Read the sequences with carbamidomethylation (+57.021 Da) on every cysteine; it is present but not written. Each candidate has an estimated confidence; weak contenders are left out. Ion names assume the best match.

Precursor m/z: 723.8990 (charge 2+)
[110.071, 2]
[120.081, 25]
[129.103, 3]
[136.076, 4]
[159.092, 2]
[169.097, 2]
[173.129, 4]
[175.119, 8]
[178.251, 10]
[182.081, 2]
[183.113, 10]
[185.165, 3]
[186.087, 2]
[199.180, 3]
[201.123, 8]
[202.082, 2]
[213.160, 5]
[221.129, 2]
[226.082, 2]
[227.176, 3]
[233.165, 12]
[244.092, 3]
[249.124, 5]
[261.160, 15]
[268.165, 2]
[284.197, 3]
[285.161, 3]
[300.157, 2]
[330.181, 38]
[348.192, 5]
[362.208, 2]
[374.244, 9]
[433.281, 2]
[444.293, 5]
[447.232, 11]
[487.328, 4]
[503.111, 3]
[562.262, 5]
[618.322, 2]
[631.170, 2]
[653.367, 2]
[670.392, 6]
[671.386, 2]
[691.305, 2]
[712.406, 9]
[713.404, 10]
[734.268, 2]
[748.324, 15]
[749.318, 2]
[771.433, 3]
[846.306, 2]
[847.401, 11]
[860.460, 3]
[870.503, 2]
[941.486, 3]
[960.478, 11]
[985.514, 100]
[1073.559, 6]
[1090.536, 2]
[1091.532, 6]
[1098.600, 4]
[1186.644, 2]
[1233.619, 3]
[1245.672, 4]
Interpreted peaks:
120.08 → imm F
175.12 → y1
186.09 → GGA internal
233.17 → a2
261.16 → b2
374.24 → b3
447.23 → y5
487.33 → b4
562.26 → y6
691.31 → y7
748.32 → y8
960.48 → y10
1073.56 → y11
1186.64 → y12
Peptide candidates:
* LFIILVGEN(deam)GGASR (prob. 99%)
PTMs: deamidation on N9 | Molecular formula: C65H107N17O20 | Explained intensity: 29% | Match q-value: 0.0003 | Precursor neutral mass: 1445.783 Da

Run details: The sample was obtained from Moorella thermoacetica ATCC 39073. Recorded for this sample: strain: ATCC 39073. The proteins underwent trypsin digestion. MS instrument: Orbitrap Fusion Lumos | fragmentation: HCD.